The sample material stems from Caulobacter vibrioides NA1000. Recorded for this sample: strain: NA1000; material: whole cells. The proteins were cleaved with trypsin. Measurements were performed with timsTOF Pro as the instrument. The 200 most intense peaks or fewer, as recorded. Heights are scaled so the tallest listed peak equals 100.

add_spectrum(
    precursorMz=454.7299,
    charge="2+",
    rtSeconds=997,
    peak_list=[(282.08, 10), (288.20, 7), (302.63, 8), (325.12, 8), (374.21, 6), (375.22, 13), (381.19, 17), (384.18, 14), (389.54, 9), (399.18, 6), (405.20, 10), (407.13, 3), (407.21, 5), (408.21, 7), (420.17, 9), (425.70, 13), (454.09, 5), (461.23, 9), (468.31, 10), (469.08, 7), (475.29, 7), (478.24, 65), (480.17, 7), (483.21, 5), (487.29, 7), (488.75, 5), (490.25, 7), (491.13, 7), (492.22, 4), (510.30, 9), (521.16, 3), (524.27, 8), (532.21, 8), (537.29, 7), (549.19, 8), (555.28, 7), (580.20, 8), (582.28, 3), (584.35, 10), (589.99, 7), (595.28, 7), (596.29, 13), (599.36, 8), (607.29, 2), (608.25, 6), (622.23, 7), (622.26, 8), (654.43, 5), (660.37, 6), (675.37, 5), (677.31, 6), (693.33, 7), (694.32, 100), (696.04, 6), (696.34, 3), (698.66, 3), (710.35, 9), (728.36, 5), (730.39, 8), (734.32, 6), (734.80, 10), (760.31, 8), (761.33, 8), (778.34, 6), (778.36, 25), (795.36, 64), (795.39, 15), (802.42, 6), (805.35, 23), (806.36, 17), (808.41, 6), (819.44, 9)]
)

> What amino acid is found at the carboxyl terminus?
Arginine [R].

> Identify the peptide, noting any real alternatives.
LTSEAMTR
How sure: confident, 99%

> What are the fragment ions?
y3 (407.21), y4 (478.24), y5 (607.29), y6 (694.32), y7-NH3 (778.34), y7 (795.36)

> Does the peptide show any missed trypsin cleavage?
No.